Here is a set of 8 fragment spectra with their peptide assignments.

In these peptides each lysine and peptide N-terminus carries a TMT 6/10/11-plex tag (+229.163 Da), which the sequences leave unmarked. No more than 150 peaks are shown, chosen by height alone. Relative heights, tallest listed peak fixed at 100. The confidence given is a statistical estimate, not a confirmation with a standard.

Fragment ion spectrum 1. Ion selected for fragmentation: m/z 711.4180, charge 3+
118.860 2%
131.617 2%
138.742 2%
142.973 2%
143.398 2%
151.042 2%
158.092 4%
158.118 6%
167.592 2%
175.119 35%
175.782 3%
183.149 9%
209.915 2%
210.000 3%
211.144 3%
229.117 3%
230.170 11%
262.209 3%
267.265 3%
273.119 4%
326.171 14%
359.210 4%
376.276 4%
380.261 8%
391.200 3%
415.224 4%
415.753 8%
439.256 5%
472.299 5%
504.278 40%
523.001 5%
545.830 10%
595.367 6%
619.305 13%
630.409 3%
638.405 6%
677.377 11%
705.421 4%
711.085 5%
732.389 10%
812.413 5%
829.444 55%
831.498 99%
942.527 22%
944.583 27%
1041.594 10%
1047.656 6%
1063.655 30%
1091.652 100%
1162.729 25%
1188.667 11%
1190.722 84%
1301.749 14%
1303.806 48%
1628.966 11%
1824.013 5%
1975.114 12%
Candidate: EKDIFVLPLDLTDR
ID confidence: firm
Protein's organism: Canis lupus | Residues whose order the peaks leave open: K2-D3, L11-D13
Explained peaks:
175.119  y1
504.278  y4
619.305  y5
732.389  y6
829.444  y7
415.224  y7^2+
942.527  y8
1041.594  y9
1188.667  y10
1301.749  y11
359.210  b1
831.498  b3
944.583  b4
1091.652  b5
1190.722  b6
1303.806  b7
1628.966  b10
158.092  y1-NH3
273.119  y2-NH3
812.413  y7-NH3
1063.655  a5
1162.729  a6
705.421  parent-H2O^3+
183.149  internal-LP-CO
211.144  internal-LP
229.117  internal-DI
326.171  internal-PLD
439.256  internal-LPLD
230.170  tag ion

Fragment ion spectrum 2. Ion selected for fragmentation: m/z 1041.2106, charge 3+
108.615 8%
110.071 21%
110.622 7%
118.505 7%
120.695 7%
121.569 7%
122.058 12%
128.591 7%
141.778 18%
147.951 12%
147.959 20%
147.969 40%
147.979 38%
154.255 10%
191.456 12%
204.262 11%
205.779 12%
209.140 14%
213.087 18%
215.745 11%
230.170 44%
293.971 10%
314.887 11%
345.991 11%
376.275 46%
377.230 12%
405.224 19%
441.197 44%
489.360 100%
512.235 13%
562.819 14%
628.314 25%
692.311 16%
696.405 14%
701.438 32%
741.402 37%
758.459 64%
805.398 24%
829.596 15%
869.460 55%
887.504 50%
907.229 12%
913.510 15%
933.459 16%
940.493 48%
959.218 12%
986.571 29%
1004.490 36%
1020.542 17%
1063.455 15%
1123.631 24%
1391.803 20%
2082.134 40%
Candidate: M[Oxidation]EGEIQAPDLDISSPGIHVEGPDIK
ID confidence: good
Protein's organism: Canis lupus | Residues whose order the peaks leave open: M1-E4, P8-I17, P22-D23
Explained peaks:
376.275  y1
489.360  y2
701.438  y4
758.459  y5
887.504  y6
986.571  y7
1123.631  y8
692.311  b4
805.398  b5
933.459  b6
1004.490  b7
628.314  b4-CH4SO
741.402  b5-CH4SO
869.460  b6-CH4SO
940.493  b7-CH4SO
405.224  internal-PGIH
441.197  internal-PDLD
110.071  imm(H)
230.170  tag ion

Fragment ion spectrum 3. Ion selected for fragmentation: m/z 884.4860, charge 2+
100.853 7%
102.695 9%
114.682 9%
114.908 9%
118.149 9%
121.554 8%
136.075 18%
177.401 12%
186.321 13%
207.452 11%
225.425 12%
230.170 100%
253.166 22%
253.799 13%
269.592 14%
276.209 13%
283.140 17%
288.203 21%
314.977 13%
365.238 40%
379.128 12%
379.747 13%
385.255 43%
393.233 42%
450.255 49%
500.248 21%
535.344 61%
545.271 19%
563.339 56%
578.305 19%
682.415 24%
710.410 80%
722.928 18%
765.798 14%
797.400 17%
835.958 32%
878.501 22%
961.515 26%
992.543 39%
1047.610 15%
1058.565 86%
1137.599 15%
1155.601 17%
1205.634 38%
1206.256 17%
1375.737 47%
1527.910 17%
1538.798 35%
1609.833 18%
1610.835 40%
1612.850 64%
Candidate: YGLFPANYVELRP
ID confidence: firm
Residues whose order the peaks leave open: V9-E10, L11-P13
Explained peaks:
385.255  y3
961.515  y8
1058.565  y9
1205.634  y10
1375.737  y12
393.233  b1
450.255  b2
563.339  b3
710.410  b4
878.501  b6
992.543  b7
1155.601  b8
1137.599  b8-H2O
365.238  a1
535.344  a3
682.415  a4
283.140  internal-PAN
545.271  internal-PANYV
136.075  imm(Y)
230.170  tag ion

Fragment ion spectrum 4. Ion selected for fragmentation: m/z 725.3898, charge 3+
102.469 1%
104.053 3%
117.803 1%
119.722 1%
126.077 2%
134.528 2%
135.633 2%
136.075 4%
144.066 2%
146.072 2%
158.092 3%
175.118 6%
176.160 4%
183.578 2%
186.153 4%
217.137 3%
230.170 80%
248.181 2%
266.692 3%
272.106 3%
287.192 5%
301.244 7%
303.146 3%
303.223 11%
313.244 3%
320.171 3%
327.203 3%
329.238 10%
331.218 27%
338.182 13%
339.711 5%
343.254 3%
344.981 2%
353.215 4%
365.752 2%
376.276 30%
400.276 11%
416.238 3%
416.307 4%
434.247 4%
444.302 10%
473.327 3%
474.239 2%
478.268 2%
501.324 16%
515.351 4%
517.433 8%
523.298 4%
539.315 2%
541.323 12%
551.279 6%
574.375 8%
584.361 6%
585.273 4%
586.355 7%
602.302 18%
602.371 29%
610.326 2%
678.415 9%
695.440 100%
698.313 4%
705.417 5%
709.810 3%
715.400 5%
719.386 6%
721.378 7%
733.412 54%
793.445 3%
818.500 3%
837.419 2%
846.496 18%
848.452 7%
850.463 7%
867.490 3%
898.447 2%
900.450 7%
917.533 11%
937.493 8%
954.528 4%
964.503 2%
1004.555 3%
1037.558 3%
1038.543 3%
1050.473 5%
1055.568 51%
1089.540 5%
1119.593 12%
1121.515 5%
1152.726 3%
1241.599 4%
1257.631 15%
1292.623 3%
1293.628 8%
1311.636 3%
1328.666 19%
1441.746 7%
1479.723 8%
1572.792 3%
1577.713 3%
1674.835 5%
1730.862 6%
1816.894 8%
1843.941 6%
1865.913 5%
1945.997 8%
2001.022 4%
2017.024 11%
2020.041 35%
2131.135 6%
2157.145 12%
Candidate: TLGTMIASDTSGDYRK
ID confidence: firm
Residues whose order the peaks leave open: S8-D9, G12-D13
Explained peaks:
376.276  y1
266.692  y2^2+
695.440  y3
867.490  y5
434.247  y5^2+
954.528  y6
1055.568  y7
1257.631  y9
1328.666  y10
1441.746  y11
721.378  y11^2+
1572.792  y12
837.419  y13^2+
1730.862  y14
1843.941  y15
331.218  b1
444.302  b2
501.324  b3
602.371  b4
733.412  b5
846.496  b6
917.533  b7
1119.593  b9
1479.723  b13
515.351  y2-NH3
678.415  y3-NH3
339.711  y3-NH3^2+
793.445  y4-NH3
850.463  y5-NH3
937.493  y6-NH3
1037.558  y7-H2O
1038.543  y7-NH3
1311.636  y10-NH3
584.361  b4-H2O
715.400  b5-H2O
303.223  a1
416.307  a2
473.327  a3
574.375  a4
705.417  a5
818.500  a6
719.386  parent-H2O^3+
320.171  internal-YR
104.053  imm(M)
136.075  imm(Y)
230.170  tag ion

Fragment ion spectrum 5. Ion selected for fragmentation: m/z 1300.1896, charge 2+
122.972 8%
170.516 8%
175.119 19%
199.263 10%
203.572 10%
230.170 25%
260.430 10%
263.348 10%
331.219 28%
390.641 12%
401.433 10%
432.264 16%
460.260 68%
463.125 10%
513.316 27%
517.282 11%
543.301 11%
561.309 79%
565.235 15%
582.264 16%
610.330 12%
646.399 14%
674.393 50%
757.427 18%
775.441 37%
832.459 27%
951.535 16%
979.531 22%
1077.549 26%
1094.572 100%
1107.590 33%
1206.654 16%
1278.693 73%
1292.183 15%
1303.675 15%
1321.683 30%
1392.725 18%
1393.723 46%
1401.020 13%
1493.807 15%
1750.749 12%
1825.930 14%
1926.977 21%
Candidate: TETITGFQVDAIPANGQNPIQR
ID confidence: firm
Residues whose order the peaks leave open: P13-N18, P19-Q21
Explained peaks:
175.119  y1
513.316  y4
1094.572  y10
1278.693  y12
1393.723  y13
331.219  b1
460.260  b2
561.309  b3
674.393  b4
775.441  b5
832.459  b6
979.531  b7
1107.590  b8
1206.654  b9
1321.683  b10
1392.725  b11
610.330  y5-NH3
1077.549  y10-NH3
543.301  b3-H2O
757.427  b5-H2O
1303.675  b10-H2O
432.264  a2
646.399  a4
951.535  a7
582.264  internal-PANGQN
230.170  tag ion

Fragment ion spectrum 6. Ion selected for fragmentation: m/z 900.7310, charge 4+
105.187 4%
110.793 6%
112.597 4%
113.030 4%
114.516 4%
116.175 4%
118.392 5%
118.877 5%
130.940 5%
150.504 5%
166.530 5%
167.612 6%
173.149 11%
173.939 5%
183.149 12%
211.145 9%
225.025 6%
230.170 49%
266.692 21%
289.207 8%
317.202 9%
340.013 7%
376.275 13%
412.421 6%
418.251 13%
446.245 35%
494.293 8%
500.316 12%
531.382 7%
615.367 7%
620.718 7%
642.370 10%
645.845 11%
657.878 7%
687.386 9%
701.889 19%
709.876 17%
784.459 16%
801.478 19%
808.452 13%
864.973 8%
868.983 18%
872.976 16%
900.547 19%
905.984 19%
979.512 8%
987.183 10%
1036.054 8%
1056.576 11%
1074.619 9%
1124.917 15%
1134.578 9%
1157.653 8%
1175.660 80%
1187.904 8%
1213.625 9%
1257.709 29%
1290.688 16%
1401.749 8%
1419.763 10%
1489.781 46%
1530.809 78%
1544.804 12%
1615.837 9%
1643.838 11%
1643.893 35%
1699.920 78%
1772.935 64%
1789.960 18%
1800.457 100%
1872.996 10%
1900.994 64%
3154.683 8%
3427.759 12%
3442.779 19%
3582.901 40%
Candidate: SEPVKEEGSELEQPLAQDTSSVGPDRK
ID confidence: firm
Residues whose order the peaks leave open: P3-V4, G8-E10, P14-L15, S21-V22, G23-D25
Explained peaks:
376.275  y1
266.692  y2^2+
801.478  y5
494.293  y7^2+
1074.619  y8
1175.660  y9
1290.688  y10
645.845  y10^2+
709.876  y11^2+
1489.781  y12
1699.920  y14
3154.683  y25
317.202  b1
446.245  b2
642.370  b4
500.316  b5^2+
1257.709  b7
1530.809  b10
1643.893  b11
1772.935  b12
1900.994  b13
784.459  y5-NH3
1157.653  y9-H2O
905.984  y15-NH3^2+
1134.578  y19-H2O^2+
289.207  a1
418.251  a2
1872.996  a13
1800.457  parent^2+
183.149  internal-PL-CO
211.145  internal-PL
230.170  tag ion

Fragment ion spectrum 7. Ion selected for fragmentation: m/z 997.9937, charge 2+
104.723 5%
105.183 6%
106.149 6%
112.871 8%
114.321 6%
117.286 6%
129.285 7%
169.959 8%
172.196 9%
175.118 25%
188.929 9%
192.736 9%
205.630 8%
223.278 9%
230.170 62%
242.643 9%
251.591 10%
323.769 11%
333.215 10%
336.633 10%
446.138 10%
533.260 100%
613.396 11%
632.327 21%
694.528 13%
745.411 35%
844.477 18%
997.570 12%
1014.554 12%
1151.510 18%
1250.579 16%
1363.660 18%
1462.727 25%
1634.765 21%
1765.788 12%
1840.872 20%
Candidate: MGDVLVNQFSGENAER
ID confidence: good
Residues whose order the peaks leave open: G2-D3, N7-E15
Explained peaks:
175.118  y1
1151.510  y10
1250.579  y11
1363.660  y12
1462.727  y13
1634.765  y15
533.260  b3
632.327  b4
745.411  b5
844.477  b6
333.215  a1
230.170  tag ion

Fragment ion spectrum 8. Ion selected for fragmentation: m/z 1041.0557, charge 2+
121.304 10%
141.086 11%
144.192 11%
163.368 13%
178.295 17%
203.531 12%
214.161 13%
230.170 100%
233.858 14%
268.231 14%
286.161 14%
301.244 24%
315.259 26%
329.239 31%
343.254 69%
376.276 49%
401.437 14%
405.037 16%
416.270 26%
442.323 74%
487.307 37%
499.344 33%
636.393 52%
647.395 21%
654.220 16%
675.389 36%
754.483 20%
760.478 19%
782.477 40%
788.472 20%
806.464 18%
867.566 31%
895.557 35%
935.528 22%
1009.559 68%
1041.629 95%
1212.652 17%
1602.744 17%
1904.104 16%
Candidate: VSATSIFFESM[Oxidation]PYK
ID confidence: firm
Residues whose order the peaks leave open: T4-S5, F7-M11, P12-Y13
Explained peaks:
376.276  y1
636.393  y3
329.239  b1
416.270  b2
487.307  b3
675.389  b5
788.472  b6
806.464  y5-CH4SO
301.244  a1
647.395  a5
760.478  a6
230.170  tag ion

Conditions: Sample organism: Canis lupus familiaris. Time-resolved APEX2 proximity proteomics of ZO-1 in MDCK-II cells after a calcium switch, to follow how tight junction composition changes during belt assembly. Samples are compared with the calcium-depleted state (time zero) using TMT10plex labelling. The digesting enzyme was trypsin. Instrument | Orbitrap Fusion Lumos.